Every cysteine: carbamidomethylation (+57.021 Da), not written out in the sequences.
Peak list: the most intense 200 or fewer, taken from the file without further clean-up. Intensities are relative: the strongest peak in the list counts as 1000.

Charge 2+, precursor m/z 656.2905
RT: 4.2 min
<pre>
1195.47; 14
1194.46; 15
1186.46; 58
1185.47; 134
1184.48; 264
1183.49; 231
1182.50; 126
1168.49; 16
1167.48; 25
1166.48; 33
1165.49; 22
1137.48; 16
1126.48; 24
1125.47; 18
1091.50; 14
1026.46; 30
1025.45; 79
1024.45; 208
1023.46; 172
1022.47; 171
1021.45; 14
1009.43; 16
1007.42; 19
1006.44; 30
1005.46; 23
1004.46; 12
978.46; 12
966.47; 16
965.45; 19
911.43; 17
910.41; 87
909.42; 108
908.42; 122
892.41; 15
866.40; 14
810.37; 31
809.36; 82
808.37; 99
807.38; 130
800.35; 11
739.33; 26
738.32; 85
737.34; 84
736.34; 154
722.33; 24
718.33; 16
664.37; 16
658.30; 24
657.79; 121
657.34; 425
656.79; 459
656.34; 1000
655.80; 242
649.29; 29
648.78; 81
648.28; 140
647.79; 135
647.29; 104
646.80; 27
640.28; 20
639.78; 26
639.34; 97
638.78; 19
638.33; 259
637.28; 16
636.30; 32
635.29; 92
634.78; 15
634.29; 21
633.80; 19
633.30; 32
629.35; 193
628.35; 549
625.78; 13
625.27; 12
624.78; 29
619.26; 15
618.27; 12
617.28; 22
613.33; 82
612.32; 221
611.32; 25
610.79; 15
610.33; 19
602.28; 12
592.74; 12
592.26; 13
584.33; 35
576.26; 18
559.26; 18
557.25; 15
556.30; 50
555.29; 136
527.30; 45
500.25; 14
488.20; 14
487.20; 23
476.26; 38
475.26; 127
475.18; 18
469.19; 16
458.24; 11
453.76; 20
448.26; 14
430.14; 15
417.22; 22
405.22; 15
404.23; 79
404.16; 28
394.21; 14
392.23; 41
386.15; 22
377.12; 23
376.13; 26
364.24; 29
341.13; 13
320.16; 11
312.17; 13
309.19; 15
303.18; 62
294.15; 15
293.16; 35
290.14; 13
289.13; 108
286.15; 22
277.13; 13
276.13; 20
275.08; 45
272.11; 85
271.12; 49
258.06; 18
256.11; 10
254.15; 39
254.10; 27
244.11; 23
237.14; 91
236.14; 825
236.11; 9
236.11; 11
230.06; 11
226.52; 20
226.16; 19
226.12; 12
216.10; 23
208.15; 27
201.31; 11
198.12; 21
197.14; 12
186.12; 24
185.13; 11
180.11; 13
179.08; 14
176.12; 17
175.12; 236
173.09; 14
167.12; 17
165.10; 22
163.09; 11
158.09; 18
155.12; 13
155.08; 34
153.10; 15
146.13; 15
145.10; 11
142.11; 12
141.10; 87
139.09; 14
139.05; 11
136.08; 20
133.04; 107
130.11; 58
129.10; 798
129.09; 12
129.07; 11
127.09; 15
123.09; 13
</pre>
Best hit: KCN[Deamidated]TATCATQR [high]
Mods: deamidation on N3; Monoisotopic mass: 1310.5707 Da; Error: -3.3 ppm; Share of listed intensity explained: 20%; Bond coverage: 10 of 10; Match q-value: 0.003; Protein: Islet amyloid polypeptide (IAPP, P10997); Organism: Homo sapiens; Precursor neutral mass: 1310.566 Da; Residues whose order the peaks leave open: none
Peak identities:
y1	175.12
y10	1183.49
y9	1023.46
y6	736.34
precursor-NH3²⁺	647.79
y7	807.38
y4	475.26
y8	908.42
b2	289.13
imm. C(cam)	133.04
precursor-H2O²⁺	647.29
y5	635.29
b2-NH3	272.11
y6+i	737.34
y3	404.23
y2	303.18
b2-H2O	271.12
y4+i	476.26
y5+i	636.30
b3	404.16
b4-H2O	487.20
y5-H2O	617.28
y2-NH3	286.15
b3-H2O	386.15
y1-NH3	158.09
y1+i	176.12
y6-H2O	718.33
b10	1137.48
b2+i	290.14
y5-NH3	618.27
y4-NH3	458.24

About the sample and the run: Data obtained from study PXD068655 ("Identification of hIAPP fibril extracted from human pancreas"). Taxonomy: Homo sapiens. Digestion of the proteins employed trypsin. Acquired on Q Exactive with HCD.